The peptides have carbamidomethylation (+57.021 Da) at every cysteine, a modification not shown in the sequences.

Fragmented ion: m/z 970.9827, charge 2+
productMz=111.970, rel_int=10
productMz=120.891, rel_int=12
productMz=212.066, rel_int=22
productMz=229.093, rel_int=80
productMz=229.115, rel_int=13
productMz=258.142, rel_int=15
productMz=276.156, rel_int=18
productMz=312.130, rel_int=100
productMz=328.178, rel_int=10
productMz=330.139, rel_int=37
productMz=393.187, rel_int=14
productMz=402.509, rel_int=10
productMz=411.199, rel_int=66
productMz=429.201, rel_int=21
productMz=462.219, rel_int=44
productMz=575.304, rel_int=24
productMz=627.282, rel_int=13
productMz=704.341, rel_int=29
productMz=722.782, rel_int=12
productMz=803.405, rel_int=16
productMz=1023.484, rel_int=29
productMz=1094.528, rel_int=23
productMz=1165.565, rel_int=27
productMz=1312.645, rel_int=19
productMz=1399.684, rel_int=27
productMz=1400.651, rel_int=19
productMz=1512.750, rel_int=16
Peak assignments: 276.156: y2, 462.219: y4, 575.304: y5, 704.341: y6, 803.405: y7, 1023.484: y9, 1094.528: y10, 1165.565: y11, 1312.645: y12, 1399.684: y13, 1512.750: y14, 229.093: b2, 330.139: b3, 429.201: b4, 258.142: y2-H2O, 212.066: b2-NH3, 312.130: b3-H2O, 411.199: b4-H2O, 229.115: internal-VE
Peptide: NNTVLSFAAGYVELGEEK
Probability: 99%
Modified residues: none; Mass error: -1.0 ppm; Matched intensity: 86%; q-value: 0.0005; Measured neutral mass: 1939.951 Da

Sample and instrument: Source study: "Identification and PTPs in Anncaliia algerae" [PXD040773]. The sample analysed here came from Anncaliia algerae. Recorded for this sample: material: purified polar tubes from germinated spores; extract: sequential extract: 2.5% SDS, then 2.5% SDS with 100 mM DTT. Peptides were generated by digestion with trypsin. Recorded with HCD fragmentation (instrument: Q Exactive HF).